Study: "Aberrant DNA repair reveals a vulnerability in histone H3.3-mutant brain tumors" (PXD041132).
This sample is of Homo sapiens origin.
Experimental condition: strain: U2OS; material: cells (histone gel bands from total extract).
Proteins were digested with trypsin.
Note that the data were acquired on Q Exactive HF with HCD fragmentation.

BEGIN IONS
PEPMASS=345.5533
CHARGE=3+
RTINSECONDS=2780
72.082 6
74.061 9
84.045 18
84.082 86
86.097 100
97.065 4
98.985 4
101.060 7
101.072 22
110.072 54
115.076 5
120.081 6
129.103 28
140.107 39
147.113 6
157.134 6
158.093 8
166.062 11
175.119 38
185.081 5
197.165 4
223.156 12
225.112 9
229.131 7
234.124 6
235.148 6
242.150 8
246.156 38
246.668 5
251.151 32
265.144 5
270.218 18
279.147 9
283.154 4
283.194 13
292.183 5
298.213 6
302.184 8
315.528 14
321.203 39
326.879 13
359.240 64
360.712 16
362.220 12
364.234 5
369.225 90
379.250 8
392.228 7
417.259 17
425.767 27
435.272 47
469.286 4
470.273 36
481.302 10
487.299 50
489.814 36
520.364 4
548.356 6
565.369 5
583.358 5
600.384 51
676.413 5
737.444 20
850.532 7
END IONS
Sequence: K[Propionyl]IHLQIAR
Estimated confidence: 55%
Other candidates: [Propionyl]-KIHLQIAR (30%)
These differ only in where the modification sits.
Taxon: Homo sapiens; Measured neutral mass: 1033.638 Da
Fragment annotation (top candidate):
  84.045 Q-NH3 immonium
  86.097 L/I immonium
  101.072 Q immonium
  110.072 H immonium
  157.134 a1
  158.093 y1-NH3
  175.119 y1
  223.156 internal IH-CO
  229.131 y2-NH3
  242.150 internal LQ
  246.156 y2
  251.151 internal IH
  270.218 a2
  292.183 y5-NH3++
  298.213 b2
  359.240 y3
  360.712 y6-NH3++
  364.234 internal IHL
  369.225 y6++
  417.259 b3-H2O
  425.767 y7++
  435.272 b3
  469.286 y4-H2O
  470.273 y4-NH3
  487.299 y4
  520.364 a4
  548.356 b4
  583.358 y5-NH3
  600.384 y5
  676.413 b5
  737.444 y6
  850.532 y7